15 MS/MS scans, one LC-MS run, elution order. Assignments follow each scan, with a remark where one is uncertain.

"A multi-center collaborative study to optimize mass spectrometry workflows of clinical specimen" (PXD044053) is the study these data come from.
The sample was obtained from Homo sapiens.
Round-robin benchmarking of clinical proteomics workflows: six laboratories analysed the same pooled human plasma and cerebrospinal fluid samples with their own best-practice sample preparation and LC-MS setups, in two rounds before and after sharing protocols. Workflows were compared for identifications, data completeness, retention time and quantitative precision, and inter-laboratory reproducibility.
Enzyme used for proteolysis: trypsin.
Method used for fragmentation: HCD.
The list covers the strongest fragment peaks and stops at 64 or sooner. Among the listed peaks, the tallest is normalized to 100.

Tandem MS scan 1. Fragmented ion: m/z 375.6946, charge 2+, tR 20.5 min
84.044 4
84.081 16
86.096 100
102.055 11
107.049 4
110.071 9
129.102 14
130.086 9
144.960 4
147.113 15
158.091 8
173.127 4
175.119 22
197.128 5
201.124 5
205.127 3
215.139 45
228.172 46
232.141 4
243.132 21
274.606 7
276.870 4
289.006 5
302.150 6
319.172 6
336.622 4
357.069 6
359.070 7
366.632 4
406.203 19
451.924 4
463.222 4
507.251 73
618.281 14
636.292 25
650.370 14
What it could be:
- LETSSGR picked at isotope +1 | 99%
Fragment ions: imm. E-H2O 84.044; imm. L/I 86.096; imm. E 102.055; y1-NH3 158.091; y1 175.119; a2 215.139; y2 232.141; b2 243.132; y3-NH3 302.150; y3 319.172; y4 406.203; y5 507.251; y6-H2O 618.281; y6 636.292

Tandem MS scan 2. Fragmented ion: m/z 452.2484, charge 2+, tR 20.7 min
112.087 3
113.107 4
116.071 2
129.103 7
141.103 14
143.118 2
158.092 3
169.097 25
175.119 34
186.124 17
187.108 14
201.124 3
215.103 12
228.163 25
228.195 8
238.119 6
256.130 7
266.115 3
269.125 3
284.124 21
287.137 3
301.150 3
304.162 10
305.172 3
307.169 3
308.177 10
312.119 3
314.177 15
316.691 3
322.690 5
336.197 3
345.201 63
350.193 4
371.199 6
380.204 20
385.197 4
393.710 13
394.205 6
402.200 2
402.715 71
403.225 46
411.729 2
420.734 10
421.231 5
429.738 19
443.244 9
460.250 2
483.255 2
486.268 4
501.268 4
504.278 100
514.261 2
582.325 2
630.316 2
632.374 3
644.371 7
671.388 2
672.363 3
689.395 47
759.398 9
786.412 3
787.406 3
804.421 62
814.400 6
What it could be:
- VDK(cam)TVER | 75%
- other | 25%
Fragment ions: imm. R-NH3 112.087; y1-NH3 158.092; y1 175.119; a2 187.108; internal TV 201.124; b2 215.103; y2-NH3 287.137; internal DK(cam) 301.150; y2 304.162; y5-H2O(2+) 336.197; y5(2+) 345.201; y6-H2O(2+) 393.710; y6-NH3(2+) 394.205; internal DK(cam)T 402.200; y6(2+) 402.715; precursor-H2O(2+) 443.244; b4-H2O 483.255; y4-H2O 486.268; b4 501.268; y4 504.278; b5-H2O 582.325; y5-H2O 671.388; y5-NH3 672.363; y5 689.395; y6-H2O 786.412; y6 804.421

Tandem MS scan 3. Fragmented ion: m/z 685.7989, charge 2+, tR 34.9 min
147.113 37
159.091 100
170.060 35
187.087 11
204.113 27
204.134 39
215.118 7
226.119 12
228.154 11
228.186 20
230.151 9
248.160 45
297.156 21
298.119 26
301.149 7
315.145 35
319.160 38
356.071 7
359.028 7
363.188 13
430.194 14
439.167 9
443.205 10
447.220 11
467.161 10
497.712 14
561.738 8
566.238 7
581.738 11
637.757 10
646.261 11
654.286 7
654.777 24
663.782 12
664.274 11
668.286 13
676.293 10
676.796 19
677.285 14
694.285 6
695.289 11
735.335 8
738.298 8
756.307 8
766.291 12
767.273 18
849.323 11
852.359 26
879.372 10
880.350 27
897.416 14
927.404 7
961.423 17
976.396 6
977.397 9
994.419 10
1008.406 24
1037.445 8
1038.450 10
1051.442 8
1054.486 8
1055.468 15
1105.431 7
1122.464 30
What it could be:
- WQQQGDLQDTK + an aluminium ion in place of three protons (+23.958 Da) (site open) | 90%
Fragment ions: y1 147.113; imm. W 159.091; y2-H2O 230.151; y2 248.160; b2-NH3 298.119; b2 315.145; y3 363.188; b3 443.205; precursor-H2O(2+) 676.796; precursor-NH3(2+) 677.285; b6 767.273; a7 852.359; b7 880.350; b8 1008.406; y9-H2O 1038.450; b9-H2O 1105.431

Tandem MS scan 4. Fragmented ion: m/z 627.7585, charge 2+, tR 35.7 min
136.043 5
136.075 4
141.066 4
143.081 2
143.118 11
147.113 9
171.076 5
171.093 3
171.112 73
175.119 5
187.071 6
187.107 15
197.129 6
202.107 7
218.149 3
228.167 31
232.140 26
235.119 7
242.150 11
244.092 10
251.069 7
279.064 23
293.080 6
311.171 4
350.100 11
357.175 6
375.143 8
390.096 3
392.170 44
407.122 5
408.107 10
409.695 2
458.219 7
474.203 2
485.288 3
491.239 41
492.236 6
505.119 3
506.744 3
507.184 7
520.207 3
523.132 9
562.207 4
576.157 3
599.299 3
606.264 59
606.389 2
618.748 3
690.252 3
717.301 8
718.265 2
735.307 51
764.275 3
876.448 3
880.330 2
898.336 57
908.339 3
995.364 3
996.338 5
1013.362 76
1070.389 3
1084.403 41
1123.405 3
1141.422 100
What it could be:
- LGADM(diox)EDVC(cam)GR | 90%
Fragment ions: a2 143.118; b2 171.112; y1 175.119; internal AD 187.071; y2 232.140; b3 242.150; internal GAD 244.092; internal DM(diox)-CO 251.069; internal DM(diox) 279.064; internal M(diox)E 293.080; internal ADM(diox) 350.100; b4 357.175; y3-NH3 375.143; internal DM(diox)E-H2O 390.096; y3 392.170; internal GADM(diox) 407.122; internal DM(diox)E 408.107; y4 491.239; y8(2+) 507.184; b5 520.207; internal DM(diox)ED 523.132; y10-H2O(2+) 562.207; y5 606.264; precursor-H2O(2+) 618.748; y6-H2O 717.301; y6 735.307; b7 764.275; y7-H2O 880.330; y7 898.336; y8-NH3 996.338; y8 1013.362; y9 1084.403; y10-H2O 1123.405; y10 1141.422

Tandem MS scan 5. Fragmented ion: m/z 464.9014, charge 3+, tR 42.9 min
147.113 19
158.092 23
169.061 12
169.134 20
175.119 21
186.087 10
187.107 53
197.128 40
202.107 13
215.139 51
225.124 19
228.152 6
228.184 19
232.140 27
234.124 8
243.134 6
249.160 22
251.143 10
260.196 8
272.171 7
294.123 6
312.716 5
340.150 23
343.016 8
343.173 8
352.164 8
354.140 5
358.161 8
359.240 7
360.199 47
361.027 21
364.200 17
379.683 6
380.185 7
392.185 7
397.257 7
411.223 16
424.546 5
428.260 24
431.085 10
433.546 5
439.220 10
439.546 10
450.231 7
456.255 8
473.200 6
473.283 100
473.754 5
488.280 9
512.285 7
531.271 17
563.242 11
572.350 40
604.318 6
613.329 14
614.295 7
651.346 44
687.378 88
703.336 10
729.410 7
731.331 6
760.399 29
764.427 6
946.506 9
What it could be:
- NANFK(cm)FTDHLK | 40%
- other | 60%
Fragment ions: y1 147.113; a2 158.092; b2-NH3 169.061; b2 186.087; y2 260.196; y3 397.257; y7(2+) 473.754; y4 512.285; y9(2+) 604.318; y5 613.329; y6 760.399; y7 946.506

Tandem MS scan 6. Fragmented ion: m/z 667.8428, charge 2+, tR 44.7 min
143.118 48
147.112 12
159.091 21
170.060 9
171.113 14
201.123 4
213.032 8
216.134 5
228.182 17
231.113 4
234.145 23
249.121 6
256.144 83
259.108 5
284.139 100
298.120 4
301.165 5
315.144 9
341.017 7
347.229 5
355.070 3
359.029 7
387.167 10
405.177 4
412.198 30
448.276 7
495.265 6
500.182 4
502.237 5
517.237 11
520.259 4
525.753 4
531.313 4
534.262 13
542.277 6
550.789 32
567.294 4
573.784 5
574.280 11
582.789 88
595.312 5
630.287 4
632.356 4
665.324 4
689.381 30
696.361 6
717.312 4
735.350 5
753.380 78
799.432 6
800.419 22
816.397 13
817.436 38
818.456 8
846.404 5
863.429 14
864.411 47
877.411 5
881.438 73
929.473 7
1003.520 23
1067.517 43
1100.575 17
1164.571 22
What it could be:
- AVPWQGTM(ox)TLSK | 99%
Fragment ions: a2 143.118; y1 147.112; imm. W 159.091; b2 171.113; internal LS 201.123; y2-H2O 216.134; y2 234.145; internal PW-CO 256.144; internal PW 284.139; internal WQ 315.144; y3 347.229; internal PWQ 412.198; y4 448.276; y9-NH3(2+) 525.753; y5-CH4SO 531.313; y9(2+) 534.262; y10-CH4SO(2+) 550.789; y10-H2O(2+) 573.784; y10-NH3(2+) 574.280; y10(2+) 582.789; y5 595.312; y6-CH4SO 632.356; y7-CH4SO 689.381; y6 696.361; y7 753.380; y8-CH4SO 817.436; y8-H2O 863.429; y8-NH3 864.411; y8 881.438; y9-CH4SO 1003.520; y9 1067.517; y10-CH4SO 1100.575; y10 1164.571

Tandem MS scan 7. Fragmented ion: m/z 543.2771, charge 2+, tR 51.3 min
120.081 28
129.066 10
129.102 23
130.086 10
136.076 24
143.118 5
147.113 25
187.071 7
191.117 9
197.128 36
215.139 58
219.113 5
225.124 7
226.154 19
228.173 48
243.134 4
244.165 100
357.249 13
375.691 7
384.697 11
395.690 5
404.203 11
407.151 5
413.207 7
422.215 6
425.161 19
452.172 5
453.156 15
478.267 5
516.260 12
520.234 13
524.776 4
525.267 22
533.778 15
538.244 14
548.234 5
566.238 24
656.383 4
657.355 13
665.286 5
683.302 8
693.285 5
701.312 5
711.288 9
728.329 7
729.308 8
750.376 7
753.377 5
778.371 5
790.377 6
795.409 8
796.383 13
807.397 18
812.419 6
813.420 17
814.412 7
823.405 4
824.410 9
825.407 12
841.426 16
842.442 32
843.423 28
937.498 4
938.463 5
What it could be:
- EIGELYLPK and an aluminium ion in place of three protons (+23.958 Da), position not fixed by the fragments | 90%
Fragment ions: y1-H2O 129.102; y1-NH3 130.086; imm. Y 136.076; y1 147.113; a2 215.139; b2-H2O 225.124; y2-H2O 226.154; b2 243.134; y2 244.165; y3 357.249; y6-H2O(2+) 384.697; y7-H2O(2+) 413.207; y7(2+) 422.215; a4 425.161; b4 453.156; a5 538.244; b5-H2O 548.234; b5 566.238; a6 701.312; b6-H2O 711.288; b6 729.308; y7-H2O 825.407; y7 843.423

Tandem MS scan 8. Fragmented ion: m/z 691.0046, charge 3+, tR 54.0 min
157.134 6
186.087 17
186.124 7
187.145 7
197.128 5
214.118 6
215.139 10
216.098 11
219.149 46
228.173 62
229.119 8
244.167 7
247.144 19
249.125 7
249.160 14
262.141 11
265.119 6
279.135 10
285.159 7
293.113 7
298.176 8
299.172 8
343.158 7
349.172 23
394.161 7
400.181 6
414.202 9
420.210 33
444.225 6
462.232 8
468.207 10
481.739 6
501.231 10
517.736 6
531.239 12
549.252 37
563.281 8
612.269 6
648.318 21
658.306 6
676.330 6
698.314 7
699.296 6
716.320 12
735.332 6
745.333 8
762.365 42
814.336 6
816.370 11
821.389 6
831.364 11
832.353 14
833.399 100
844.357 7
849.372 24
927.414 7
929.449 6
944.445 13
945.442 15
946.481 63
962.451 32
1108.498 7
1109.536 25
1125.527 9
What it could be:
- FVSQTN(deam)GNLYIANVEASDK | 95%
Fragment ions: internal AN 186.087; internal NV-CO 186.124; internal NV 214.118; internal SQ 216.098; a2 219.149; internal VE 229.119; b2 247.144; y2 262.141; internal IAN 299.172; y3 349.172; internal N(deam)GNL 400.181; y4 420.210; b4-H2O 444.225; b4 462.232; y5-H2O 531.239; y5 549.252; b5 563.281; y6 648.318; b7 735.332; y7-NH3 745.333; y7 762.365; y8-NH3 816.370; b8-H2O 831.364; b8-NH3 832.353; y8 833.399; b8 849.372; y9-NH3 929.449; b9-H2O 944.445; b9-NH3 945.442; y9 946.481; b9 962.451; b10-NH3 1108.498; y10 1109.536; b10 1125.527

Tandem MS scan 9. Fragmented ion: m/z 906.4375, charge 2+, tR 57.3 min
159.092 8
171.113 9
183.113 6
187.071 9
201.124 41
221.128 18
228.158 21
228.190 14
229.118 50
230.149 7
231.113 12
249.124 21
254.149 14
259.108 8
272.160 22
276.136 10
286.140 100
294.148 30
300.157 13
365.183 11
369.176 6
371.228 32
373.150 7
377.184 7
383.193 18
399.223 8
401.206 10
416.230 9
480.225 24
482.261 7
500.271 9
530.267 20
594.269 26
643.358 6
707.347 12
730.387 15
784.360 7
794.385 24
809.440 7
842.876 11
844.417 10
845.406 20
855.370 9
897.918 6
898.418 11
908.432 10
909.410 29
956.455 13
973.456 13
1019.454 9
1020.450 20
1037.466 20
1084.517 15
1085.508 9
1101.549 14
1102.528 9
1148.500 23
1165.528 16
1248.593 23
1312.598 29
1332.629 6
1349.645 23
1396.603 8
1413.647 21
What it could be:
- VEGLTFQQN(deam)SLNWM(ox)K | 95%
- VEGLTFQQ(deam)NSLNWM(ox)K | 5%
Same sequence; the site is what is uncertain.
Fragment ions (best match): imm. W 159.092; internal GL 171.113; internal EG 187.071; a2 201.124; internal TF-CO 221.128; b2 229.118; y2-CH4SO 230.149; internal TF-H2O 231.113; internal TF 249.124; internal GLT-H2O 254.149; internal GLT 272.160; y2-H2O 276.136; b3 286.140; y2 294.148; internal EGL 300.157; a4 371.228; internal TFQ 377.184; b4 399.223; y3-CH4SO 416.230; y3 480.225; b5-H2O 482.261; b5 500.271; y4-CH4SO 530.267; y4 594.269; y5-CH4SO 643.358; y5 707.347; y6-CH4SO 730.387; y6 794.385; precursor-NH3(2+) 897.918; precursor-NH3(2+) 13C 898.418; y7 909.410; y8-H2O 1019.454; y8-NH3 1020.450; y8 1037.466; y9-NH3 1148.500; y9 1165.528; y10-CH4SO 1248.593; y10 1312.598; b12 1332.629; y11-CH4SO 1349.645; y11-NH3 1396.603; y11 1413.647

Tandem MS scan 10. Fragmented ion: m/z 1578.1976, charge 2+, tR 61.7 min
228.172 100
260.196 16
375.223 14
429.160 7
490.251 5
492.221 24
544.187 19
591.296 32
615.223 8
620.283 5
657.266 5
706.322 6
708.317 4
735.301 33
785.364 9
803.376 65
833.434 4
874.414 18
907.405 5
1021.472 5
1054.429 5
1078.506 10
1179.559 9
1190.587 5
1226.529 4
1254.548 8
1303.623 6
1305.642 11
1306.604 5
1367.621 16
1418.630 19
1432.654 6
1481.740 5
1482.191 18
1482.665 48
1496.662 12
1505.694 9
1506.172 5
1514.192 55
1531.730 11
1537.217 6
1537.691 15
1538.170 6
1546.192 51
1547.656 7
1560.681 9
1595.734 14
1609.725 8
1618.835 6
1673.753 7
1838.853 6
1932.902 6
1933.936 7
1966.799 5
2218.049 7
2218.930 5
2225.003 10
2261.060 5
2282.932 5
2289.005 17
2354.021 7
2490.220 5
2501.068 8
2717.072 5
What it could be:
- YRGDQDATM(ox)SILDISM(diox)MTGFAPDTDDLK | 50%
- YRGDQDATM(ox)SILDISMM(diox)TGFAPDTDDLK | 40%
Same sequence; the site is what is uncertain.
Fragment ions (best match): y2 260.196; y3 375.223; internal PDTD 429.160; y4 490.251; b4 492.221; internal PDTDD 544.187; y5 591.296; b5 620.283; y6 706.322; b6 735.301; y7-H2O 785.364; y7 803.376; y8 874.414; b8 907.405; y9 1021.472; b9 1054.429; y10 1078.506; y11 1179.559; b11 1254.548; b12-CH4SO 1303.623; b12 1367.621; y26(2+) 1418.630; b13 1482.665; y27(2+) 1496.662; precursor-CH4SO(2+) 1546.192; y14 1560.681; b14 1595.734; y15 1673.753; b21-CH4SO 2289.005

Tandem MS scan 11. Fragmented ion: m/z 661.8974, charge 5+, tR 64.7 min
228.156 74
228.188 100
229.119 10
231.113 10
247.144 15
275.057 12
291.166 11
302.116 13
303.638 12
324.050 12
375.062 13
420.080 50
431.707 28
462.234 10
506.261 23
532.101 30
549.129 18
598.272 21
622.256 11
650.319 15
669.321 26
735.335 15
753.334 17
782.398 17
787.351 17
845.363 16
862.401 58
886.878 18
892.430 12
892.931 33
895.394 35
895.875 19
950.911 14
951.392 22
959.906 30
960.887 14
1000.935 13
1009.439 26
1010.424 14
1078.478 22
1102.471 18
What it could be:
- SPHWGSTYSVSVVETDYDQYALLYSQGSK with a calcium ion in place of two protons (+37.947 Da); the site is not settled | 40%
- other | 60%
Fragment ions: y3 291.166; y5 506.261; y6 669.321; b7-H2O 735.335; b7 753.334; y7 782.398; y13(2+) 787.351; y15-NH3(2+) 886.878; y15(2+) 895.394; y16-H2O(2+) 950.911; y16-NH3(2+) 951.392; y16(2+) 959.906; y17-NH3(2+) 1000.935; y17(2+) 1009.439; y19(2+) 1102.471

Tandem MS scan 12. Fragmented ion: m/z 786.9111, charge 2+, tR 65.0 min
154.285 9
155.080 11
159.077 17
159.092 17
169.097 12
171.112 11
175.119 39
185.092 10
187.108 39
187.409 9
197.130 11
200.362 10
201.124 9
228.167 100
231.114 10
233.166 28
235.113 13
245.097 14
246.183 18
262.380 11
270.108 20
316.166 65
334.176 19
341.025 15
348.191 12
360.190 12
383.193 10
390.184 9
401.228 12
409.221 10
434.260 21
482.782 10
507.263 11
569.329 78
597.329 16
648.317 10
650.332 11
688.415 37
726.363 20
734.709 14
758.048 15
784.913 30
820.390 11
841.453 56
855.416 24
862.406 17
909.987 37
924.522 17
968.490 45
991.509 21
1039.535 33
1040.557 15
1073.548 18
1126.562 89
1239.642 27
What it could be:
- VSFLSALEEYTK(cm)K | 70%
- other | 30%
Fragment ions: b2-H2O 169.097; b2 187.108; b3-H2O 316.166; b3 334.176; internal SFL 348.191; y3 434.260; y4 597.329; y5 726.363; y6 855.416; y7 968.490; y8 1039.535; y9 1126.562; y10 1239.642

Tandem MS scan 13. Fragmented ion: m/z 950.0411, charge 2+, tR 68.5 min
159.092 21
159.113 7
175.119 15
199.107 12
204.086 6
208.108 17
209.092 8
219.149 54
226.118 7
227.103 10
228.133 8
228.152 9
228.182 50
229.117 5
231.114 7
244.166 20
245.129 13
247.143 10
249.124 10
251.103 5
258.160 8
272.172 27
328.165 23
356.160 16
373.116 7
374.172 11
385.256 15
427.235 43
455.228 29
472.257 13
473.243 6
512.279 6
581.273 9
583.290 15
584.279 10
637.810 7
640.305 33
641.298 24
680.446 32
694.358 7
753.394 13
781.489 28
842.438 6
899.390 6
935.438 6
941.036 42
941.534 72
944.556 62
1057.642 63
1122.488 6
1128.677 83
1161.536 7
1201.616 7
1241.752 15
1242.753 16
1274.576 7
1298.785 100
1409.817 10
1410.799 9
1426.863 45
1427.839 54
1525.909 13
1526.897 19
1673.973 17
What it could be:
- QPFVQ(deam)GLALYTPVVLPR | 95%
Fragment ions: y1 175.119; internal TP 199.107; b2-H2O 208.108; b2-NH3 209.092; internal FV-CO 219.149; b2 226.118; internal VQ(deam) 229.117; internal PF 245.129; internal FV 247.143; y2 272.172; b3-NH3 356.160; y3 385.256; b4-NH3 455.228; b4 472.257; internal PFVQ(deam) 473.243; b5-H2O 583.290; b6-H2O 640.305; b6-NH3 641.298; y6 680.446; b7-H2O 753.394; y7 781.489; b8 842.438; precursor-H2O(2+) 941.036; precursor-NH3(2+) 941.534; y8 944.556; y9 1057.642; y10 1128.677; b11-H2O 1201.616; y11 1241.752; y11 13C 1242.753; y12 1298.785; y13-H2O 1409.817; y13-NH3 1410.799; y13 1427.839; y14 1526.897; y15 1673.973

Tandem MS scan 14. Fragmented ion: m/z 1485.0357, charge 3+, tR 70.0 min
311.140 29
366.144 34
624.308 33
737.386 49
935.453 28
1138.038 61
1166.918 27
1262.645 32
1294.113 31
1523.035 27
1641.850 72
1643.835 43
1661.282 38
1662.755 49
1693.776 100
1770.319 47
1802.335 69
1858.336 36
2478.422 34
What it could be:
- YFLAELLSEPN(deam)QTENDALEPEDLSQAAEQDEM(ox)RLELQR picked at isotope +1 | 10%
- YFLAELLSEPNQTENDALEPEDLSQAAEQDEM(ox)RLELQ(deam)R picked at isotope +1 | 10%
- YFLAELLSEPNQTENDALEPEDLSQAAEQ(deam)DEM(ox)RLELQR picked at isotope +1 | 10%
- YFLAELLSEPNQTEN(deam)DALEPEDLSQAAEQDEM(ox)RLELQR picked at isotope +1 | 10%
- other | 60%
Fragment ions (best match): b2 311.140; b5 624.308; b6 737.386; y22(2+) 1294.113; y29(2+) 1693.776; y32(2+) 1858.336

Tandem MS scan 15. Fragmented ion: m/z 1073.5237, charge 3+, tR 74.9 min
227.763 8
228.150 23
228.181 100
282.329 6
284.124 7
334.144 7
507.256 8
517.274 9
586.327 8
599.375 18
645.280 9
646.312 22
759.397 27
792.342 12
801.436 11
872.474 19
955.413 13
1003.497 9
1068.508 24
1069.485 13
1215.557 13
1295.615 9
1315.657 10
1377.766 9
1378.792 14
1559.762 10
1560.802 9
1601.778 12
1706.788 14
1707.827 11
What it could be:
- DVDK(cm)EFYLFPTVFDENESLLLEDNIR | 35%
- other | 65%
Fragment ions: y4 517.274; b5 645.280; y5 646.312; y6 759.397; b6 792.342; y7 872.474; b7 955.413; b8 1068.508; b9 1215.557; y13 1559.762